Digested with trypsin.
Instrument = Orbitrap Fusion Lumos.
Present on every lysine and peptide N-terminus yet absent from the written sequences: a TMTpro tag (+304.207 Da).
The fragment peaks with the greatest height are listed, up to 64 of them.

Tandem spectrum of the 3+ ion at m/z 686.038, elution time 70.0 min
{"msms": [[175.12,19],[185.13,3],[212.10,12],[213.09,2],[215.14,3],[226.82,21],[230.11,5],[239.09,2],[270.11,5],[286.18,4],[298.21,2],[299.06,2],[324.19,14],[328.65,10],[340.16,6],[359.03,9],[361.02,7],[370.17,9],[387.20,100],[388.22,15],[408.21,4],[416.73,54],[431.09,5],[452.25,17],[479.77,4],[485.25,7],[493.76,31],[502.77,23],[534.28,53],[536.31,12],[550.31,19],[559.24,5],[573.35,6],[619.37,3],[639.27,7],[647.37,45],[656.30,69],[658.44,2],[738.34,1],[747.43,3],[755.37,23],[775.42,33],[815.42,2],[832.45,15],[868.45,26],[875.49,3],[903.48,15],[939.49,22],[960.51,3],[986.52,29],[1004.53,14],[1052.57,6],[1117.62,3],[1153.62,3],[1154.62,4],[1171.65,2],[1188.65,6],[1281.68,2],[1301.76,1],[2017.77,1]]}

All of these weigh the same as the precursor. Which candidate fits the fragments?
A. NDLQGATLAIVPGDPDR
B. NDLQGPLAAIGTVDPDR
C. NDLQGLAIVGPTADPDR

Selected: A, NDLQGATLAIVPGDPDR. Tally of matched b and y ions: 19 for A, 7 for B and 7 for C.

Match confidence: 99%
Matched peaks: y1 at 175.12, internal LA at 185.13, internal GAT-H2O at 212.10, internal DP at 213.09, internal TL at 215.14, internal GAT at 230.11, internal PGD at 270.11, internal ATL at 286.18, internal LAI at 298.21, y6++ at 328.65, y3-NH3 at 370.17, y3 at 387.20, b2 at 534.28, y5 at 559.24, a3 at 619.37, y6-NH3 at 639.27, b3 at 647.37, y6 at 656.30, y7-NH3 at 738.34, a4 at 747.43, y7 at 755.37, b4 at 775.42, b5-NH3 at 815.42, b5 at 832.45, y8 at 868.45, a6 at 875.49, b6 at 903.48, y9 at 939.49, b7-H2O at 986.52, b7 at 1004.53, y10 at 1052.57, b8 at 1117.62, y11 at 1153.62, y11 13C at 1154.62, b9 at 1188.65, y13 at 1281.68